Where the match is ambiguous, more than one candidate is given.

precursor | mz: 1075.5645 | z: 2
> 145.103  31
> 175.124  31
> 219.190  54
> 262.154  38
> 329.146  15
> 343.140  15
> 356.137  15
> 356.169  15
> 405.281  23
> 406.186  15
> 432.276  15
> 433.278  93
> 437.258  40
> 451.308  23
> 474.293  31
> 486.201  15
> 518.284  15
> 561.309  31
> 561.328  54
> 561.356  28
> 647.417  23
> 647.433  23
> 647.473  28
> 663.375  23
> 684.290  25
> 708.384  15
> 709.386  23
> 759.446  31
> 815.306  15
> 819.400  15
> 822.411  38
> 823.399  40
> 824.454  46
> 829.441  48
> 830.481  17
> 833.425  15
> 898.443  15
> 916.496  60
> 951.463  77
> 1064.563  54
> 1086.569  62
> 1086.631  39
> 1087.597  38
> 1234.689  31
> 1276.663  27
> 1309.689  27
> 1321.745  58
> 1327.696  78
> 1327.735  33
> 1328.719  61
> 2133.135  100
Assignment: (itraq8)-QQFDQLGLSPEEVISR (confidence 50%); or (itraq8)-QQFDQIGLSPEEVISR (confidence 50%)
Marked peaks, assuming the first: {"y2": 262.154, "y7": 829.441, "y10": 1086.569, "y12": 1327.735, "b1": 433.278, "b2": 561.328, "b3": 708.384, "b6": 1064.563, "b8": 1234.689, "y12-H2O": 1309.689, "a1": 405.281}

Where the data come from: The sample was sourced from Arachis hypogaea. Sample conditions: run type: fraction series; material: shell; extract: high-pH reversed-phase peptide fraction; itraq channels: mixed treatment conditions. Cleavage enzyme: trypsin. Instrument of acquisition: TripleTOF 5600.